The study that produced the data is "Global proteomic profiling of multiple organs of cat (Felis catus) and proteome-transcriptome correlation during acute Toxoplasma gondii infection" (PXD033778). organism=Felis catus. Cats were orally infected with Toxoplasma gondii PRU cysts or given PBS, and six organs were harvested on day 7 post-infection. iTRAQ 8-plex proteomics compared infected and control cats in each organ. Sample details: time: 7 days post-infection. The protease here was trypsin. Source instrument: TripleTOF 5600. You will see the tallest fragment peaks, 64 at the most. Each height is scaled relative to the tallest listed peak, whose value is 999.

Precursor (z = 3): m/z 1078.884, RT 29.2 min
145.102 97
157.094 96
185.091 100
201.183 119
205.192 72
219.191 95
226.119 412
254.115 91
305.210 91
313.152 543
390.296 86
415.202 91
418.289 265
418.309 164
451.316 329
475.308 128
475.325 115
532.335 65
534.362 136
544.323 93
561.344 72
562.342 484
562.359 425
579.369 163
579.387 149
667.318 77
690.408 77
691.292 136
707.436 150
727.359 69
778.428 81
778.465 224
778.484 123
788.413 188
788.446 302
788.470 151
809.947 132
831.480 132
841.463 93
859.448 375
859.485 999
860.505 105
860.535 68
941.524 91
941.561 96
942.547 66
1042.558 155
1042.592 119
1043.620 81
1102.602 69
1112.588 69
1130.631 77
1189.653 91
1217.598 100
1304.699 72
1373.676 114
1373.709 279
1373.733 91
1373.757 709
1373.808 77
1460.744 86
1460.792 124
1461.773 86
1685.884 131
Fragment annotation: y1 451.316, y2 579.369, y3 707.436, y4 778.465, y5 941.524, y6 1042.592, y7 1189.653, y9 1373.733, y10 1460.792, y12 1685.884, b1 418.289, b2 475.325, b3 562.342, b5 788.446, b6 859.485, y3-NH3 690.408, b6-H2O 841.463, b9-H2O 1112.588, a1 390.296, a3 534.362, internal SPQ 313.152, tag ion 305.210
Shortlist:
1) [+304.2054]-LGSPEAPSSSSTGSPQSPSFTYAQQK[+304.2054]: 0.99
Elemental formula: C126[13C]14H220N36[15N]2O49
Taxon: Felis catus